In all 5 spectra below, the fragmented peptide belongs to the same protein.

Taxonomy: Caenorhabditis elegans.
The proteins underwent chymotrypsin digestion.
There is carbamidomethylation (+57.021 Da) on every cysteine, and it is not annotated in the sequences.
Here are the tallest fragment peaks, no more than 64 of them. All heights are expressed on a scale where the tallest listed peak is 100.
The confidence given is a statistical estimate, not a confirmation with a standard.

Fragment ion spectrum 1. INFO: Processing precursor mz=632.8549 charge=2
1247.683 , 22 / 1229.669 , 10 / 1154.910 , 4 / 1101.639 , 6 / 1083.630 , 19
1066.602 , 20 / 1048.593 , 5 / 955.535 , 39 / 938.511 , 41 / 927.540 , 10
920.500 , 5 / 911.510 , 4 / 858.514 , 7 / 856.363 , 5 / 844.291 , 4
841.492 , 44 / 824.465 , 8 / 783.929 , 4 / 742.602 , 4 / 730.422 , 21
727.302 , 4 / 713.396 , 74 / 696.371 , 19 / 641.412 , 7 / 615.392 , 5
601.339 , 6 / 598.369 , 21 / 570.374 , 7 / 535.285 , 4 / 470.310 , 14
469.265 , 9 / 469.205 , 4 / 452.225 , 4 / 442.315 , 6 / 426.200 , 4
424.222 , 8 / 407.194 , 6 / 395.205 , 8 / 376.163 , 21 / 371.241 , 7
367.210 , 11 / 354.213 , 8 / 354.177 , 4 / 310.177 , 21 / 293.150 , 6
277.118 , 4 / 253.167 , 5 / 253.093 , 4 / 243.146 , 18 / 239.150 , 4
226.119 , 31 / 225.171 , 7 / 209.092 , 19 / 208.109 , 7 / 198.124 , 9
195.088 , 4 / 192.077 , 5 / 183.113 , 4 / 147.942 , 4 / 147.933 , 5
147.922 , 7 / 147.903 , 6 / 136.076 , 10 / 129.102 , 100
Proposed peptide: RLTVQDKNKY, almost certain
Peak identities: Y immonium (136.076), int(KN) (243.146), b2-NH3 (253.167), y2-NH3 (293.150), y2 (310.177), b3-NH3 (354.213), b3 (371.241), y3-NH3 (407.194), y3 (424.222), a4 (442.315), b8-H2O^2 (469.265), b4 (470.310), y4-NH3 (535.285), a5 (570.374), b5 (598.369), b6-NH3 (696.371), b6 (713.396), b7-NH3 (824.465), b7 (841.492), a8 (927.540), b8-NH3 (938.511), b8 (955.535), b9-NH3 (1066.602), b9 (1083.630)

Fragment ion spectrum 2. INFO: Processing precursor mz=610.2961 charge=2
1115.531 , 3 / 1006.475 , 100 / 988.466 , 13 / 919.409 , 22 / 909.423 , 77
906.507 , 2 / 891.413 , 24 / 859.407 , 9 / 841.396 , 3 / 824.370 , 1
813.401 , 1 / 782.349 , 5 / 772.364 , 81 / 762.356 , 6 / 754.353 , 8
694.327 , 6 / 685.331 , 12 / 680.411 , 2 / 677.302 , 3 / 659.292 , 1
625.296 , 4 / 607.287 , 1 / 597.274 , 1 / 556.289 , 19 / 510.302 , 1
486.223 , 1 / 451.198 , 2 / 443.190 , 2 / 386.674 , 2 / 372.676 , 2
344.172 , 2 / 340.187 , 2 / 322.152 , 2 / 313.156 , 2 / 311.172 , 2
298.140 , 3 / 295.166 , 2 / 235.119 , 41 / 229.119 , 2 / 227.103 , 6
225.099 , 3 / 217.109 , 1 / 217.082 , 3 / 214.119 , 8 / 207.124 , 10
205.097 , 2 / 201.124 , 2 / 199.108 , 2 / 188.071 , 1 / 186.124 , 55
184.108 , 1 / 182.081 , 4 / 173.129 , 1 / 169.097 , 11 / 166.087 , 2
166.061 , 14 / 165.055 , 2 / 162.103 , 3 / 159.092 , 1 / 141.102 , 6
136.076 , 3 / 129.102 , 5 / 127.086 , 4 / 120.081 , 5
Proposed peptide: NVPHSESRFF, almost certain
Peak identities: F immonium (120.081), y1 (166.087), a2 (186.124), int(PH-CO) (207.124), b2 (214.119), int(SE) (217.082), int(HS) (225.099), int(PH) (235.119), b3 (311.172), y2 (313.156), int(PHS) (322.152), int(PHSE) (451.198), y4 (556.289), y5 (685.331), int(PHSESR) (694.327), y6-H2O (754.353), y6 (772.364), y7-H2O (891.413), y7 (909.423), y8-H2O (988.466), y8 (1006.475)

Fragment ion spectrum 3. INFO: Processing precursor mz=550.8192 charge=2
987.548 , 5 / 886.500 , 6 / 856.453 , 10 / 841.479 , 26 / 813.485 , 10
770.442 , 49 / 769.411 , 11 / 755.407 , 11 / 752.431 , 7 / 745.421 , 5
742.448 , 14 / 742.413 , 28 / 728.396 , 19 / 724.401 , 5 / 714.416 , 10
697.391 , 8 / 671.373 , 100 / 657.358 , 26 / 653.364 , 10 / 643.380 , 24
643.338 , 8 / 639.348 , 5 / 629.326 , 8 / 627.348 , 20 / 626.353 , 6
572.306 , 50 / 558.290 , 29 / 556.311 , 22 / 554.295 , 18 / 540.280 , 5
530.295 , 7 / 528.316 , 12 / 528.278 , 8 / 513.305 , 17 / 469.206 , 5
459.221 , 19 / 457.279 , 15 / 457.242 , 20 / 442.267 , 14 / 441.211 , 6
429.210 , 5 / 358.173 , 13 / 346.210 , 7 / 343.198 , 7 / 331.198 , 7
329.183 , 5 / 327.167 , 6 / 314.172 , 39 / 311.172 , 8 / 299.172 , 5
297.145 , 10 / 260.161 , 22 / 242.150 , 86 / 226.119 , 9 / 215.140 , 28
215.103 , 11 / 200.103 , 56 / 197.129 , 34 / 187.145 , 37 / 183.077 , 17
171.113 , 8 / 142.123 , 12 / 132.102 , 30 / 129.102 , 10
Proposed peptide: ITNKDVVAQL, almost certain
Peak identities: y1 (132.102), int(VA) (171.113), a2 (187.145), b2-H2O (197.129), int(AQ) (200.103), int(DV) (215.103), b2 (215.140), y2-H2O (242.150), y2 (260.161), int(VAQ) (299.172), b3-H2O (311.172), y3-NH3 (314.172), b3 (329.183), y3 (331.198), int(KDV) (343.198), int(NKD) (358.173), int(KDVV) (442.267), int(NKDV) (457.242), b4 (457.279), int(TNKD) (459.221), b5-H2O (554.295), b5 (572.306), y6-H2O (626.353), a6 (643.380), b6-H2O (653.364), b6 (671.373), a7 (742.448), b7-H2O (752.431), b7 (770.442), a8 (813.485), b8 (841.479), y8 (886.500), y9 (987.548)

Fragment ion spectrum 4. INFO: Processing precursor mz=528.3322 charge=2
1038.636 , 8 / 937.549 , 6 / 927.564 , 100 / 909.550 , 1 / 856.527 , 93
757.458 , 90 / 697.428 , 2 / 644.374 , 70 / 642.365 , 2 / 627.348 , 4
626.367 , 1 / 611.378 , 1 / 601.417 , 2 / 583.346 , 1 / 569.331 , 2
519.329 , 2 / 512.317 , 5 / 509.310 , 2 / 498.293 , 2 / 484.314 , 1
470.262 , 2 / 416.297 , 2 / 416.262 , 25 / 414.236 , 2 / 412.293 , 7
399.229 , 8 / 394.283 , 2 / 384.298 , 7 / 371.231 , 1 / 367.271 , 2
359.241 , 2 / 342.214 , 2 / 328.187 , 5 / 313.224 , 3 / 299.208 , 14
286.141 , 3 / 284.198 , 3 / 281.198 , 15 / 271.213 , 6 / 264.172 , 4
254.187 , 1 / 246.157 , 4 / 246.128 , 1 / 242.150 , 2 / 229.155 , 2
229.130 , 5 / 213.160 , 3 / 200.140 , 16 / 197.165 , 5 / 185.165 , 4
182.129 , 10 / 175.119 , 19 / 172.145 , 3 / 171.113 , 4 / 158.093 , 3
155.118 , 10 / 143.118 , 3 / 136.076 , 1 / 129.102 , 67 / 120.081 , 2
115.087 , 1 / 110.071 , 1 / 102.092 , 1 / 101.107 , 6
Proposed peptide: KAVLDIGLAR, almost certain
Peak identities: a1 (101.107), int(AV-CO) (143.118), y1-NH3 (158.093), int(AV) (171.113), a2 (172.145), y1 (175.119), b2-H2O (182.129), int(VL-CO) (185.165), b2 (200.140), int(VL) (213.160), y2-NH3 (229.130), int(GLA) (242.150), y2 (246.157), a3 (271.213), b3-H2O (281.198), int(AVL) (284.198), int(DIG) (286.141), b3 (299.208), int(VLD) (328.187), y3-NH3 (342.214), y3 (359.241), a4 (384.298), b4-H2O (394.283), b4 (412.293), y4 (416.262), b5-H2O (509.310), y5-NH3 (512.317), parent-H2O^2 (519.329), y6-H2O (626.367), y6-NH3 (627.348), y6 (644.374), b7 (697.428), y7 (757.458), y8 (856.527), y9-H2O (909.550), y9 (927.564)

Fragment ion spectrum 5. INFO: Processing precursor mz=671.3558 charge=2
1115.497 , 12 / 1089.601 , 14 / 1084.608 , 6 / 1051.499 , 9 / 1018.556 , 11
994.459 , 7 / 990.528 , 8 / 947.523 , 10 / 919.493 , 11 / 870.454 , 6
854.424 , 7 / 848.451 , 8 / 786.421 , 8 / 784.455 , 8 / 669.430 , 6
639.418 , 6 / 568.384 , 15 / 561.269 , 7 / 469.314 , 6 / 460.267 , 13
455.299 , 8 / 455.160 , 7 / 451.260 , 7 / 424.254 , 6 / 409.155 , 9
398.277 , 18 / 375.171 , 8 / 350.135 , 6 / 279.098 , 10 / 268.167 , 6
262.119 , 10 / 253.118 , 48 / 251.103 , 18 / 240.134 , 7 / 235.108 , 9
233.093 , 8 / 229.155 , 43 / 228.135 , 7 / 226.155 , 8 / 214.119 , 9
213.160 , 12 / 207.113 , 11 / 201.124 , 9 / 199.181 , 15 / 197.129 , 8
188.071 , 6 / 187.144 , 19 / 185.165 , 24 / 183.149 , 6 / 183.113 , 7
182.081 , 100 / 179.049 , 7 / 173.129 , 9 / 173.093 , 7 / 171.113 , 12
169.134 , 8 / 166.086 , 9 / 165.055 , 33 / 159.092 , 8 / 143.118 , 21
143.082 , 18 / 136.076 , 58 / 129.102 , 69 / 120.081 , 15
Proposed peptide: GLKVGLTN(+0.98)YAAAY, almost certain
Peak identities: Y immonium (136.076), a2 (143.118), b2 (171.113), y1 (182.081), int(AAA) (214.119), y2-H2O (235.108), y2 (253.118), int(N(+0.98)YA) (350.135), b4 (398.277), b5 (455.299), b6 (568.384), b7 (669.430), b8 (784.455), b9 (947.523), b10 (1018.556), b11 (1089.601)

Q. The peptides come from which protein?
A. Large ribosomal subunit protein uL18 (rpl-5, P49405).

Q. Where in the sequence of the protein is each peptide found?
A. RLTVQDKNKY (35-44), ITNKDVVAQL (55-64), GLKVGLTNYAAAY (87-99), KAVLDIGLAR (142-151), NVPHSESRFF (171-180).

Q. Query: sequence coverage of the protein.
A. The protein has 293 residues and they cover 53 of them (18%).